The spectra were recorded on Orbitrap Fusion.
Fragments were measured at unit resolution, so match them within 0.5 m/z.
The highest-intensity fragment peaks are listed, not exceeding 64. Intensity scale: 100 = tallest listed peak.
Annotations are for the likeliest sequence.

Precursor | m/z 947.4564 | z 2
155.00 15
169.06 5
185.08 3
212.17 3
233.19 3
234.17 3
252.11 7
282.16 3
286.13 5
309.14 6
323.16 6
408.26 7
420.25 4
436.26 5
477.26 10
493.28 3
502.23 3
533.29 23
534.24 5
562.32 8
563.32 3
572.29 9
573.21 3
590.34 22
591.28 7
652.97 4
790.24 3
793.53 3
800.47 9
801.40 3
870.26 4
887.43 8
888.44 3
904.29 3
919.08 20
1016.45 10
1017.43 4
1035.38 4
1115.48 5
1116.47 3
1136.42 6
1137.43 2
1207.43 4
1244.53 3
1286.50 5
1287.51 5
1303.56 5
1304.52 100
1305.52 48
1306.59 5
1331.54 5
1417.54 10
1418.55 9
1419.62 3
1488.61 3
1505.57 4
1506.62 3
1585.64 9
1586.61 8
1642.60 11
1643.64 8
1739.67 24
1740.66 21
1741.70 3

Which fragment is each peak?
185.08 (y1 +R(+10)), 286.13 (y2 +T), 502.23 (y4 +SE), 790.24 (y7 +NSS), 904.29 (y8 +N), 1035.38 (y9 +M), 1136.42 (y10 +T), 1207.43 (y11 +A), 1304.52 (y12 +P), 652.97 (y12^2), 1417.54 (y13 +L), 1488.61 (y14 +A), 1585.64 (y15 +P), 793.53 (y15^2), 1642.60 (y16 +G), 1739.67 (y17 +P), 870.26 (y17^2), 919.08 (y18^2 +P), 155.00 (b2 +GP), 252.11 (b3 +P), 309.14 (b4 +G), 477.26 (b6 +PA), 590.34 (b7 +L), 887.43 (y8-NH3), 1286.50 (y12-H2O), 234.17 (b3-H2O), 572.29 (b7-H2O), 562.32 (a7), 591.28 (b7 M+1), 888.44 (y8-NH3 M+1), 1137.43 (y10 M+1), 1418.55 (y13 M+1), 1586.61 (y15 M+1), 1643.64 (y16 M+1), 1740.66 (y17 M+1)

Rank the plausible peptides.
GPPGPALPATMNNSSSETR(+10)
Confidence in the match: 0.99